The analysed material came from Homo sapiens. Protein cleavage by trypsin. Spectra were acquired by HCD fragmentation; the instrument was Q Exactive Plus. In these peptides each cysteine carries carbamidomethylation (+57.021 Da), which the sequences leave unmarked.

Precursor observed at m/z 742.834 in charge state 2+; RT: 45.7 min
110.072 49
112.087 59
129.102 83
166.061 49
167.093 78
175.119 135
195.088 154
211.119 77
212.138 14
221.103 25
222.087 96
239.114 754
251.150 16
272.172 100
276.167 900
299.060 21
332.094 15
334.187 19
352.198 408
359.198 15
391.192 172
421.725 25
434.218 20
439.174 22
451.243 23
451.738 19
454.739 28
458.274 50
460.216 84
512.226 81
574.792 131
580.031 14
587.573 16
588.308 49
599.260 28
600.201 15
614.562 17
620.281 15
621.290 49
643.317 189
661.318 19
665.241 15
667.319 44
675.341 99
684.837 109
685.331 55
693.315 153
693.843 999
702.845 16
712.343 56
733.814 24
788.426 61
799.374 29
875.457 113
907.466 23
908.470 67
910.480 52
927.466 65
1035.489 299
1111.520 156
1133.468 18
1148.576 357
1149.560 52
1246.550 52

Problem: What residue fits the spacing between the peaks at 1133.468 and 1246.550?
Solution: Here the gap is 113.082, a match for leucine or isoleucine (L/I) with its residue mass of 113.084.

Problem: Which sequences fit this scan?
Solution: THLCSLSKS[Phospho]DTR
Probability correct: 99%

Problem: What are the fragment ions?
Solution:
- 110.072: imm. H
- 112.087: imm. R-NH3
- 175.119: y1
- 211.119: a2
- 221.103: b2-H2O
- 239.114: b2
- 251.150: internal-HL
- 276.167: y2
- 334.187: b3-H2O
- 352.198: b3
- 391.192: y3
- 460.216: y4-H3PO4
- 512.226: b4
- 574.792: y10-H3PO4^2
- 588.308: y5-H3PO4
- 599.260: b5
- 643.317: y11-H3PO4^2
- 675.341: y6-H3PO4
- 693.843: precursor-H3PO4^2
- 712.343: b6
- 788.426: y7-H3PO4
- 799.374: b7
- 875.457: y8-H3PO4
- 927.466: b8
- 1035.489: y9-H3PO4
- 1111.520: b10-H3PO4
- 1133.468: y9
- 1148.576: y10-H3PO4
- 1246.550: y10

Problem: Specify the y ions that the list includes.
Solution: y1, y2, y3, y9 and y10.

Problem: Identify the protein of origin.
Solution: Lck-interacting transmembrane adapter 1 (LIME1, Q9H400), residues 66 to 77.

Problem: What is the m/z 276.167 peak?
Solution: m/z 276.167 is identified as y2, representing the last 2 residues (TR), charge 1+.

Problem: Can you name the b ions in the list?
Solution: b2, b3, b4, b5, b6, b7 and b8.